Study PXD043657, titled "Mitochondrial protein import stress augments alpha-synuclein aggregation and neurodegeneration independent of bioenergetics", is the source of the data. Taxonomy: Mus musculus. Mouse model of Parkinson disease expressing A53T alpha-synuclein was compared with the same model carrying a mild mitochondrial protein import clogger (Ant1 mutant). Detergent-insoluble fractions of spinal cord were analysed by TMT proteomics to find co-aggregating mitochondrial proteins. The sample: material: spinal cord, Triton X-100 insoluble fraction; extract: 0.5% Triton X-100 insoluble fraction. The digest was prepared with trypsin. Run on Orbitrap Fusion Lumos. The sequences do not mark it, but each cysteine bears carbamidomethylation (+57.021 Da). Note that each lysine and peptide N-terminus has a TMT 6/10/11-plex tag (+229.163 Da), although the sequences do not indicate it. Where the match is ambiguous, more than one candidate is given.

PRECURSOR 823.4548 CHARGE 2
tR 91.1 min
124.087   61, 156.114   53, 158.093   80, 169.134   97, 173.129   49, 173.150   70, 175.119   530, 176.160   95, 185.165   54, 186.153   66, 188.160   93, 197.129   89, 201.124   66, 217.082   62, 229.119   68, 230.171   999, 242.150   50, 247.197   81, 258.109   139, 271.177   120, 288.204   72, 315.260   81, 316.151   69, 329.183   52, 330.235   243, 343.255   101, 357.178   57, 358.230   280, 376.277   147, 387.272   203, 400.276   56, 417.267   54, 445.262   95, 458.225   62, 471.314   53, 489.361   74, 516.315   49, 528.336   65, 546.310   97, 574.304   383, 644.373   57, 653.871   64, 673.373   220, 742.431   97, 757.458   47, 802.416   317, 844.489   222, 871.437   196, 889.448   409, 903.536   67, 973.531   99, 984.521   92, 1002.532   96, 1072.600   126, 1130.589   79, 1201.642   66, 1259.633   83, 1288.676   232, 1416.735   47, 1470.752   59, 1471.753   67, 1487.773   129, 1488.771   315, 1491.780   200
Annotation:
y(1) +R	175.119
y(2) +L	288.204
y(3) +V	387.272
y(4) +E	516.315
y(5) +Q	644.373
y(6) +I	757.458
y(7) +S	844.489
y(8) +E	973.531
y(9) +V	1072.600
y(10) +E	1201.642
y(11) +S	1288.676
b(1) +Q	358.230
b(2) +S	445.262
b(3) +E	574.304
b(4) +V	673.373
b(5) +E	802.416
b(6) +S	889.448
b(7) +I	1002.532
b(8) +Q	1130.589
b(9) +E	1259.633
y(1)-NH3	158.093
y(2)-NH3	271.177
b(6)-H2O	871.437
b(7)-H2O	984.521
a(1)	330.235
a(2)	417.267
a(3)	546.310
int(SI-CO)	173.129
int(SI)	201.124
int(SE)	217.082
int(EV)	229.119
int(IQ)	242.150
int(QE)	258.109
int(SEV)	316.151
int(SIQ)	329.183
int(QEV)	357.178
int(ESIQ)	458.225
intact tag	230.171
Best candidate: QSEVESIQEVLR - high
PTMs: only the fixed ones | Intensity explained: 72% | Backbone bonds with an ion: 11 of 11 | Taxon: Mus musculus